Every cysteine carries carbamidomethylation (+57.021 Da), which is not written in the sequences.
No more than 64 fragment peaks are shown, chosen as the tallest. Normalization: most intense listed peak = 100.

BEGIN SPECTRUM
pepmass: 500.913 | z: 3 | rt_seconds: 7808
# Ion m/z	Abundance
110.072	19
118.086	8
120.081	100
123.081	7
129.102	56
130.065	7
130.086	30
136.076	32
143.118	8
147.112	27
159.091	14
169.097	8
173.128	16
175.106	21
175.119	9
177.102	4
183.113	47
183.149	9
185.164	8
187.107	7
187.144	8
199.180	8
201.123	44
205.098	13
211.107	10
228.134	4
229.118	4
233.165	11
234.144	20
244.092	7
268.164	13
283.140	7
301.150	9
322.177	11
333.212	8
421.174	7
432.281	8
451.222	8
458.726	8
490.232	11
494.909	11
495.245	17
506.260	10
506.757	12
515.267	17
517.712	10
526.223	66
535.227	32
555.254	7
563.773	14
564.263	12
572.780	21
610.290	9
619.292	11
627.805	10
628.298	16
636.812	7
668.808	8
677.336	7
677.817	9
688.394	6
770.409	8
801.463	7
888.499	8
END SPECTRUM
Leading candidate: EVQDLAFLDVVSK with a calcium ion in place of two protons (+37.947 Da); the site is not settled (highly likely)
Source protein: Rap1 GTPase-GDP dissociation stimulator 1 (Rap1gds1, E9Q912)
Taxon: Mus musculus
Explained peaks:
* 120.081 = imm F
* 129.102 = y1-H2O
* 130.086 = y1-NH3
* 147.112 = y1
* 169.097 = internal VS-H2O
* 187.107 = internal VS
* 201.123 = a2
* 211.107 = b2-H2O
* 228.134 = internal VQ
* 229.118 = b2
* 234.144 = y2
* 244.092 = internal QD
* 333.212 = y3
* 432.281 = y4
* 458.726 = y8²⁺
* 494.909 = precursor-H2O³⁺
* 495.245 = precursor-H2O³⁺ isotope
* 506.260 = y9-H2O²⁺
* 506.757 = y9-NH3²⁺
* 515.267 = y9²⁺
* 563.773 = y10-H2O²⁺
* 564.263 = y10-NH3²⁺
* 572.780 = y10²⁺
* 627.805 = y11-H2O²⁺
* 628.298 = y11-NH3²⁺
* 636.812 = y11²⁺
* 677.336 = y12-H2O²⁺

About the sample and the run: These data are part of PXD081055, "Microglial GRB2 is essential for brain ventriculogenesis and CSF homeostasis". Sample origin: Mus musculus. Sample conditions: material: whole brain; genotype: microglia-specific Grb2 knockout (Cx3cr1-Cre Grb2 fl/fl); health: hydrocephalus. Digestion protease: trypsin. Fragmentation: HCD; instrument: Q Exactive Plus.